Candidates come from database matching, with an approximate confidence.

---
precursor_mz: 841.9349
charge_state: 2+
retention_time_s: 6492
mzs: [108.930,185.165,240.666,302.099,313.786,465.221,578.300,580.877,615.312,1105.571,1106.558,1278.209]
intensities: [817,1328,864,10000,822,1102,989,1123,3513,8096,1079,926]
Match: LLM[+15.9949]GFPVFFPQNEK
Assignment confidence: 60%
Precursor neutral mass: 1681.855 Da
Annotation: 578.300 (b5+) | 615.312 (y5+) | 1105.571 (y9+)

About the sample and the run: Sample details: organism: Liquorilactobacillus hordei; strain: TMW 1.1822; material: whole culture cells; treatment: none (single culture); time: 10 hour; medium: water kefir medium. Digestion protease: trypsin. Instrument = Q Exactive HF; fragmentation = HCD.